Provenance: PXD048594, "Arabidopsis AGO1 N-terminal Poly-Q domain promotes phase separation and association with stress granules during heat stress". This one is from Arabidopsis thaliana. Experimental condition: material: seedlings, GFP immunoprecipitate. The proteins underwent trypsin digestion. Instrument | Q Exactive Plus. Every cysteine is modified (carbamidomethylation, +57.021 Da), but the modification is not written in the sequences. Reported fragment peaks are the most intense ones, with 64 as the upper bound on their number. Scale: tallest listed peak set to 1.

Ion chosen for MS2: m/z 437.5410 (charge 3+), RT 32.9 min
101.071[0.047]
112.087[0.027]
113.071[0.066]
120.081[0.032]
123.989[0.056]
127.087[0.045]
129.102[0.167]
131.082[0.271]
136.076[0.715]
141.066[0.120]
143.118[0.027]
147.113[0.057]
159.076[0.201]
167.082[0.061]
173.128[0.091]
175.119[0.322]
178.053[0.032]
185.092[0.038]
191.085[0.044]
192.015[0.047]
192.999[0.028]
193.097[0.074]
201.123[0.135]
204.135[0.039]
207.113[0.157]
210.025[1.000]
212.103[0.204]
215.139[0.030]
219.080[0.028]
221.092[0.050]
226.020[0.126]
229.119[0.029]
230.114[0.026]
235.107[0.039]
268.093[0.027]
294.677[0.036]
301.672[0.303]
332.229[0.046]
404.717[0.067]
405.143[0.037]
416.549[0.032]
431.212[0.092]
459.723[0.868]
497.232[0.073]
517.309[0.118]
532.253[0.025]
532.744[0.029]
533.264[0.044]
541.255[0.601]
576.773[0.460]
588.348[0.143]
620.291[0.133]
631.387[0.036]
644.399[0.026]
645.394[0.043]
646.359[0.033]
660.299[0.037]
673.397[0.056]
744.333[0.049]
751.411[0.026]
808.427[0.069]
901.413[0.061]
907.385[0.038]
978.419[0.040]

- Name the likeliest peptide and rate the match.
  ASAYGGSDGRVDR
Match probability: 99%

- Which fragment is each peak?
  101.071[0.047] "?"
112.087[0.027] "R-NH3 immonium"
113.071[0.066] "?"
120.081[0.032] "?"
123.989[0.056] "?"
127.087[0.045] "?"
129.102[0.167] "?"
131.082[0.271] "a2"
136.076[0.715] "Y immonium"
141.066[0.120] "b2-H2O"
143.118[0.027] "?"
147.113[0.057] "?"
159.076[0.201] "b2"
167.082[0.061] "?"
173.128[0.091] "?"
175.119[0.322] "y1"
178.053[0.032] "?"
185.092[0.038] "?"
191.085[0.044] "?"
192.015[0.047] "?"
192.999[0.028] "?"
193.097[0.074] "int YG-CO"
201.123[0.135] "?"
204.135[0.039] "?"
207.113[0.157] "int AY-CO"
210.025[1.000] "?"
212.103[0.204] "b3-H2O"
215.139[0.030] "?"
219.080[0.028] "?"
221.092[0.050] "int YG"
226.020[0.126] "?"
229.119[0.029] "?"
230.114[0.026] "b3"
235.107[0.039] "int AY"
268.093[0.027] "?"
294.677[0.036] "?"
301.672[0.303] "y5 2+"
332.229[0.046] "?"
404.717[0.067] "?"
405.143[0.037] "?"
416.549[0.032] "?"
431.212[0.092] "y8 2+"
459.723[0.868] "y9 2+"
497.232[0.073] "?"
517.309[0.118] "?"
532.253[0.025] "y10-H2O 2+"
532.744[0.029] "y10-NH3 2+"
533.264[0.044] "?"
541.255[0.601] "y10 2+"
576.773[0.460] "y11 2+"
588.348[0.143] "?"
620.291[0.133] "y12 2+"
631.387[0.036] "?"
644.399[0.026] "?"
645.394[0.043] "?"
646.359[0.033] "?"
660.299[0.037] "?"
673.397[0.056] "?"
744.333[0.049] "?"
751.411[0.026] "?"
808.427[0.069] "?"
901.413[0.061] "y9-NH3"
907.385[0.038] "?"
978.419[0.040] "?"

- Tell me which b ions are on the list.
  b2 and b3.

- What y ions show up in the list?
  y1, y5, y8, y9, y10, y11 and y12.

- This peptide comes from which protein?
  Glycine-rich RNA-binding protein RZ1C (RZ1C, Q8RWN5), residues 159 to 171; number of other genes with the same peptide: 2.

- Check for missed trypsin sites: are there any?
  Yes, 1: after R10.